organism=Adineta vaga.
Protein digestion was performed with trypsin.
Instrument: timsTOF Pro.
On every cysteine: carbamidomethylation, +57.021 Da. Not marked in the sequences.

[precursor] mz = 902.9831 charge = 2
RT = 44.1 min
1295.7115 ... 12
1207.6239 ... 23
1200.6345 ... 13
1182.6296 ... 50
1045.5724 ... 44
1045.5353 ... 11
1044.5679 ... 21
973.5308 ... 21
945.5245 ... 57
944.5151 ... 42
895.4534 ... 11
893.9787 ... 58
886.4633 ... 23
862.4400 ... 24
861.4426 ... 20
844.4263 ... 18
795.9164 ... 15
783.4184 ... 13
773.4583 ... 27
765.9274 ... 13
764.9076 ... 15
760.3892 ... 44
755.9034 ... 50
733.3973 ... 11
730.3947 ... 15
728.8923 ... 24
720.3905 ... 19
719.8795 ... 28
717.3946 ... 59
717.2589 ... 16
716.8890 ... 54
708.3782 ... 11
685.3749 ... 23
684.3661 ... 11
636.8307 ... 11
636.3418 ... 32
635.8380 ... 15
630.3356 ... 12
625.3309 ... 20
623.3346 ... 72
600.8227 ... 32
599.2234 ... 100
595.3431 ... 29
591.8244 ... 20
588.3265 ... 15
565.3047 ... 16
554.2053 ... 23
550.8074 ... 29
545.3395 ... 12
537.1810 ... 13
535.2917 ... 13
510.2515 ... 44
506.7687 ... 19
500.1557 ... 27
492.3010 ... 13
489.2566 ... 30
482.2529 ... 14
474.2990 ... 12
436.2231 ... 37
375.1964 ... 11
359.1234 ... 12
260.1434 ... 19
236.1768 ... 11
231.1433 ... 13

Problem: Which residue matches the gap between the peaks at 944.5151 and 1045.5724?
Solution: A difference of 101.0573 is observed; it matches threonine (T), residue mass 101.0477.

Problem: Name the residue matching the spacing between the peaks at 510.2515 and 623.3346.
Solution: The residue mass of leucine or isoleucine (L/I) is 113.0841, which matches the gap of 113.0831.

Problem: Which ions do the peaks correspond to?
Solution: 623.3346 b5; 717.3946 y14 2+ iso1; 893.9787 precursor-H2O 2+; 716.8890 y14 2+; 1182.6296 y12; 1045.5724 y11; 510.2515 b4; 760.3892 b6; 944.5151 y10; 436.2231 y4; 489.2566 int HLHT; 595.3431 a5; 719.8795 b14-H2O 2+; 728.8923 b14 2+; 685.3749 b13 2+; 591.8244 y12 2+; 861.4426 b7; 260.1434 y2-H2O; 635.8380 b12 2+; 482.2529 a4; 535.2917 y5; 1295.7115 y13; 708.3782 y14-NH3 2+

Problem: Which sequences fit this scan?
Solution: CIVHLHTPAVAAVSAMK, 0.99